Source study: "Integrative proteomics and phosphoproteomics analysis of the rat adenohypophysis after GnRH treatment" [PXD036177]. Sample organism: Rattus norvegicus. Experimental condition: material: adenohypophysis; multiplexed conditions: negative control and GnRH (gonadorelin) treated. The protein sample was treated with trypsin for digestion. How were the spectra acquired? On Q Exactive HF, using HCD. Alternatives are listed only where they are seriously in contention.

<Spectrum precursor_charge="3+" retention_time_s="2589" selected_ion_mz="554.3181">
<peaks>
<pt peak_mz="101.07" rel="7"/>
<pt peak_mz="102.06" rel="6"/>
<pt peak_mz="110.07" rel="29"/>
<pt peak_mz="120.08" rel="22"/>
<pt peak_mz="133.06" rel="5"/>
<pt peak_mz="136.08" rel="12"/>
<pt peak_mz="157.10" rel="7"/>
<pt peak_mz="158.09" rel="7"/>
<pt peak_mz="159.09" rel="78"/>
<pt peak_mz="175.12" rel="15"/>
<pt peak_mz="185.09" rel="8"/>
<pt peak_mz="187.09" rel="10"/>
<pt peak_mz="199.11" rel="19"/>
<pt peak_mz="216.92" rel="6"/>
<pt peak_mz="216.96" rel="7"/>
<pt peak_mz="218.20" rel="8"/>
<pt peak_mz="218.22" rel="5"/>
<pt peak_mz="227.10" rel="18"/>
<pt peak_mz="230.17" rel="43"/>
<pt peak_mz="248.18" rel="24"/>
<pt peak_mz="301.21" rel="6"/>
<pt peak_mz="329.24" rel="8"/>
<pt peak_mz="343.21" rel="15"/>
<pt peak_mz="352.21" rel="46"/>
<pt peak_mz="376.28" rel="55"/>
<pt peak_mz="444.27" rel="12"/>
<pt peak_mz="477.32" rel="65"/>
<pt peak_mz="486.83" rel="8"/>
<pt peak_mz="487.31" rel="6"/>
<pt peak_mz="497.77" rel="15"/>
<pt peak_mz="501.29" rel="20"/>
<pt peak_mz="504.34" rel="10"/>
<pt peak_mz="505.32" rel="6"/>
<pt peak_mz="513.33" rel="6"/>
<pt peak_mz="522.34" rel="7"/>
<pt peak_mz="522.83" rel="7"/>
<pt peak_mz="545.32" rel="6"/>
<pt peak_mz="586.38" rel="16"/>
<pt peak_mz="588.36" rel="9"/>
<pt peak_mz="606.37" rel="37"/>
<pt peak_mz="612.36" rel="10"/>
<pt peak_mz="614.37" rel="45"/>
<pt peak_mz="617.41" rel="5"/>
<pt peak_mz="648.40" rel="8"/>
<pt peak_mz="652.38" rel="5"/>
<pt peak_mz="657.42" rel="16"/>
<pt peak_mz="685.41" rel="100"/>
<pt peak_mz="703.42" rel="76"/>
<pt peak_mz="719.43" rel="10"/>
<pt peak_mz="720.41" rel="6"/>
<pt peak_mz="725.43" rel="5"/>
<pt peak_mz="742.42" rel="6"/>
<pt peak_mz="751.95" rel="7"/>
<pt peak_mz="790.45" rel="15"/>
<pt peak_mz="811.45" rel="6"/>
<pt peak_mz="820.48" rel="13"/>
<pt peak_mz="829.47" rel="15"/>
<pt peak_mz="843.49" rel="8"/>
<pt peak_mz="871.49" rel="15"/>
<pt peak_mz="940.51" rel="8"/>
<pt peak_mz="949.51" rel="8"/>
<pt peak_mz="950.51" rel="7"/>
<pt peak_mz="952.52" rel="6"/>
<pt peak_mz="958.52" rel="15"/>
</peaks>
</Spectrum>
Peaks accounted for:
m/z 102.06: Imm-E
m/z 157.10: int. SP-CO
m/z 159.09: Imm-W
m/z 185.09: int. SP
m/z 199.11: int. PE-CO
m/z 227.10: int. PE
m/z 230.17: tag ion
m/z 329.24: b1+
m/z 343.21: y4-H2O++
m/z 352.21: y4++
m/z 376.28: y1+
m/z 444.27: b2+
m/z 477.32: y2+
m/z 501.29: b3+
m/z 586.38: a4+
m/z 588.36: y3-H2O+
m/z 606.37: y3+
m/z 614.37: b4+
m/z 657.42: a5+
m/z 685.41: b5+
m/z 703.42: y4+
m/z 790.45: y5+
m/z 843.49: a6+
m/z 871.49: b6+
m/z 940.51: b7-H2O+
m/z 958.52: b7+
Proposed sequence: [+229.1629]-VDGIAWSPETK[+229.1629]
ID confidence: confident
PTMs: a TMT 6/10/11-plex tag on the N-terminus and a TMT 6/10/11-plex tag on K11; Chemical formula: C70[13C]8H123N15[15N]2O22; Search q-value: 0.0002; Protein: Nucleoporin 37 (Nup37, A0A8I6GDJ4); Residues: 75-85; Residues whose order the peaks leave open: none